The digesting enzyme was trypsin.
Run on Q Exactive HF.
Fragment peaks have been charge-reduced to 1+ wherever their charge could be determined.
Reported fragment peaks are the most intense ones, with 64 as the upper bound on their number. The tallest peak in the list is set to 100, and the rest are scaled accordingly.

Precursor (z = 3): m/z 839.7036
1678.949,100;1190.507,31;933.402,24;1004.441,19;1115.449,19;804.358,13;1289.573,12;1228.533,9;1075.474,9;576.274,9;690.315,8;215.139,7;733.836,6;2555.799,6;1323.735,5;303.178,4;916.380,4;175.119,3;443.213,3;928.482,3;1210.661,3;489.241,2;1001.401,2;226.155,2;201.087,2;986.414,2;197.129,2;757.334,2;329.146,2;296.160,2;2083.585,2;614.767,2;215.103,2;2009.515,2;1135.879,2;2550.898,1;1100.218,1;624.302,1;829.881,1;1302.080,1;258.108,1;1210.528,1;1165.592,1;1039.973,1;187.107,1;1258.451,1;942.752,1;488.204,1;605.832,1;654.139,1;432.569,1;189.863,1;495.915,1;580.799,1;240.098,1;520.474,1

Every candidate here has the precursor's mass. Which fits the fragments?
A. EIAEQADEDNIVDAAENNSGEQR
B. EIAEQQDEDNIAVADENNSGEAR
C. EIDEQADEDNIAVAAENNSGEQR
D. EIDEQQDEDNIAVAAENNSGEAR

EIAEQADEDNIVDAAENNSGEQR, listed as A. A count of matched b and y ions gives 16 for A, 2 for B, 9 for C and 1 for D.

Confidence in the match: 99%
Annotation: 175.119 is y1, 187.107 is internal VD-CO, 201.087 is internal AE, 215.103 is internal VD, 215.139 is a2, 240.098 is internal EQ-H2O, 258.108 is internal EQ, 296.160 is b3-H2O, 303.178 is y2, 329.146 is internal AEQ, 443.213 is b4, 489.241 is y4, 576.274 is y5, 624.302 is b6-H2O, 690.315 is y6, 757.334 is b7, 804.358 is y7, 916.380 is y8-NH3, 933.402 is y8, 1001.401 is b9, 1004.441 is y9, 1075.474 is y10, 1115.449 is b10, 1190.507 is y11, 1210.528 is b11-H2O, 1228.533 is b11, 1289.573 is y12